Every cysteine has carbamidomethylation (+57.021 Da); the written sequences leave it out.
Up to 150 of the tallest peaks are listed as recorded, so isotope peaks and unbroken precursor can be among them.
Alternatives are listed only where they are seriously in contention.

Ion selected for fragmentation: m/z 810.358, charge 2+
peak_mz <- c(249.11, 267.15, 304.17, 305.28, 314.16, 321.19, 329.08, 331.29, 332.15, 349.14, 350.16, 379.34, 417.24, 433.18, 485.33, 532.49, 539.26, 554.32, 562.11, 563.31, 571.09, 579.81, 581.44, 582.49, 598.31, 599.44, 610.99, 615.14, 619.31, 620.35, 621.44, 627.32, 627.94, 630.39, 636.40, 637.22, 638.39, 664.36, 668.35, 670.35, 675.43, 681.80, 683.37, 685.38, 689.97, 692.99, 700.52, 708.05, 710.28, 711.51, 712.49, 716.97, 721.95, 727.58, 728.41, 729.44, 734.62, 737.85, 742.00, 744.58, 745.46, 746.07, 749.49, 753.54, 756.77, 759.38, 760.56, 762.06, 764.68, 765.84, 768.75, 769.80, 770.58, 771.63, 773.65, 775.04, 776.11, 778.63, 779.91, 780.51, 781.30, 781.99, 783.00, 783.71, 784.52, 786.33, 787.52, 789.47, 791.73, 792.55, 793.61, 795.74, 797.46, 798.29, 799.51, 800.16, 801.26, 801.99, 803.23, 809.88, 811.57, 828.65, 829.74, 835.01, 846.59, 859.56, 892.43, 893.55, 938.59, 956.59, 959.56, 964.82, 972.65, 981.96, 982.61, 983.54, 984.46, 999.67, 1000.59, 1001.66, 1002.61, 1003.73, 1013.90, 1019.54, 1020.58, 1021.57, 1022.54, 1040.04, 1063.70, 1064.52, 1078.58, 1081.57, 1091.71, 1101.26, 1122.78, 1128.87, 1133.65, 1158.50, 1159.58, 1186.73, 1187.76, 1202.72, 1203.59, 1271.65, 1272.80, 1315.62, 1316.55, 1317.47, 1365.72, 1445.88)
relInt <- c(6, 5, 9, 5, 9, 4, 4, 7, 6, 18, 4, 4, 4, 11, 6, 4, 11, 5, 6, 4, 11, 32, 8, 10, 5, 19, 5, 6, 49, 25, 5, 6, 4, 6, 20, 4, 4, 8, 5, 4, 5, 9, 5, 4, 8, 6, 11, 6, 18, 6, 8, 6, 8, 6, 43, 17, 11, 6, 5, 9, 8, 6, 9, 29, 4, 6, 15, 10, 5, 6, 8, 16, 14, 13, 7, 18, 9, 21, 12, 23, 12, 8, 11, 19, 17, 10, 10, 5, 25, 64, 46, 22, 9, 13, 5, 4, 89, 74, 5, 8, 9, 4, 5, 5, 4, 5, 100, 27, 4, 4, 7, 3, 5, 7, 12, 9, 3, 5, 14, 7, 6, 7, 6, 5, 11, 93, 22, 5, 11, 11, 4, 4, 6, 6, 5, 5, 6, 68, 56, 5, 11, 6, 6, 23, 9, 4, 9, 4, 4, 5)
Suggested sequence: NSFLHESWGEEER
Probability correct: 99%
Modified residues: none
Theoretical neutral mass: 1618.7012 Da
Explained intensity: 42%
Backbone bonds with an ion: 8 of 12
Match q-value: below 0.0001
Neutral mass: 1618.701 Da
Assigned peaks: 892.43 [y7], 1021.57 [y8], 801.26 [precursor-H2O++], 1158.50 [y9], 1159.58 [y9 13C], 619.31 [y5], 728.41 [b6], 579.81 [y9++], 753.54 [y12++], 893.55 [y7 13C], 620.35 [y5 13C], 1271.65 [y10], 1022.54 [y8 13C], 636.40 [y10++], 599.44 [b5], 349.14 [b3], 729.44 [b6 13C], 433.18 [y3], 1316.55 [b11], 304.17 [y2], 1272.80 [y10 13C], 797.46 [b7-H2O], 581.44 [b5-H2O], 331.29 [b3-H2O], 350.16 [b3 13C], 321.19 [a3], 1317.47 [b11 13C]

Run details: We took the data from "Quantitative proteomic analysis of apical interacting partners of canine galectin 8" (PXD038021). This one is from Canis lupus familiaris. The study asks which apical surface proteins of polarized canine epithelial cells bind extracellular galectin 8, which lengthens primary cilia. Apical proteins were biotinylated, incubated with GST-galectin 8, purified by two-step affinity purification and identified by GeLC-MS/MS in two independent experiments. Sample details: treatment: GST-galectin 8 pull-down; extract: apical biotinylation and two-step affinity purification. Digestion enzyme: trypsin. Acquisition: CID on LTQ Orbitrap Elite. Fragments were measured at unit resolution, so match them within 0.5 m/z.